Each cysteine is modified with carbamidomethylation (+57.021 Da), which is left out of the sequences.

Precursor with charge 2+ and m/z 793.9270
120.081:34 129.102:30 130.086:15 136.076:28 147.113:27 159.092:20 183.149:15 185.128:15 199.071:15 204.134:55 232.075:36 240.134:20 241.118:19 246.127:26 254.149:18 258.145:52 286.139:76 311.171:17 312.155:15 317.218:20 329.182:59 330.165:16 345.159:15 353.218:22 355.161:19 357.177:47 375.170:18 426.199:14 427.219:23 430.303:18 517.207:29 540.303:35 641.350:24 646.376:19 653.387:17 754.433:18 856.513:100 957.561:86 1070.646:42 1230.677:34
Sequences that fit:
1) N[+0.9840]GLACITPLSELIGK - confident
Formula: C69H119N17O23S
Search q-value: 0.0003
Source protein: Succinate dehydrogenase iron-sulfur subunit (sdhB, B6EHV3)
Protein positions: 71-85
Neutral mass: 1585.839 Da
Stretches of unproven order: N1-L3, P8-L9, S10-E11
Assignments: [(129.102, "y1-H2O"), (130.086, "y1-NH3"), (147.113, "y1"), (185.128, "internal LA"), (204.134, "y2"), (232.075, "internal AC"), (258.145, "a3"), (286.139, "b3"), (312.155, "internal LSE-H2O"), (317.218, "y3"), (329.182, "a4"), (330.165, "internal LSE"), (345.159, "internal LAC"), (357.177, "b4"), (375.170, "internal CIT"), (427.219, "internal PLSE"), (430.303, "y4"), (517.207, "b5"), (540.303, "internal PLSEL"), (646.376, "y6"), (653.387, "internal PLSELI"), (856.513, "y8"), (957.561, "y9"), (1070.646, "y10"), (1230.677, "y11")]

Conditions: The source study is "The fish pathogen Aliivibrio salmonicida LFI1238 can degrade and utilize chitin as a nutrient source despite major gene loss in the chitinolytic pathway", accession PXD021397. Source organism: Aliivibrio salmonicida LFI1238. Experimental condition: strain: LFI1238; medium: minimal medium with 1% beta-chitin as sole carbon source; time: mid-exponential phase. Digested with trypsin. Which instrument and fragmentation? Q Exactive and HCD.